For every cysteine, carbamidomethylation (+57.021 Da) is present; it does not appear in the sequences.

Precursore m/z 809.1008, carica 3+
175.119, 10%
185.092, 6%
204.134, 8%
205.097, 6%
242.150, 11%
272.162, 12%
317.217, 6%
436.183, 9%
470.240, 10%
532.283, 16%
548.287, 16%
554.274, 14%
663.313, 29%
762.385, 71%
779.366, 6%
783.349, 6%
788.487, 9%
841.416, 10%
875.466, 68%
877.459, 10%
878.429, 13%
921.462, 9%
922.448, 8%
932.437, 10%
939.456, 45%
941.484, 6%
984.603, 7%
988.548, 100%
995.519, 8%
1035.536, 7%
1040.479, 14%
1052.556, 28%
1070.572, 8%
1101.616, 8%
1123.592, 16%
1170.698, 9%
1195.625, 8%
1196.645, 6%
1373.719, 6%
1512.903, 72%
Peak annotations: y1 +R (175.119), y4 +EIM (548.287), y5 +D (663.313), y6 +V (762.385), y7 +L (875.466), y8 +L (988.548), b2 +QL (242.150), b8++ (470.240), b9 +I (1052.556), b10 +A (1123.592), b8-H2O (921.462), b8-NH3 (922.448), b9-NH3 (1035.536), b18-NH3++ (995.519), internal-IAS (272.162)
Likeliest peptide: QLLHSCTVIASNILLVDEIMR
How sure: 0.99
Next best: none close
PTMs: only the fixed ones
Elemental formula: C105H181N29O32S2
Calculated mass: 2424.2869 Da
Share of listed intensity explained: 56%
Backbone bonds with an ion: 10 of 20
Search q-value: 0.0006
Neutral mass: 2424.281 Da
Order not fixed by the main ion series: Q1-L2, L3-V8, S11-I13, E18-M20

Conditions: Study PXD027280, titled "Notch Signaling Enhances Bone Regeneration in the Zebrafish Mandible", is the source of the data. Source organism: Danio rerio. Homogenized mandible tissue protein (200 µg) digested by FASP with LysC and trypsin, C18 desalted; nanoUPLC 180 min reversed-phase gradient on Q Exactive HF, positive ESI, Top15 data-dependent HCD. Recorded for this sample: material: regenerating mandible tissue. Peptides were produced with trypsin as the protease. Acquisition instrument: Q Exactive HF. These are deconvoluted peaks, so an ion of higher charge, the precursor included, can appear at its 1+ m/z.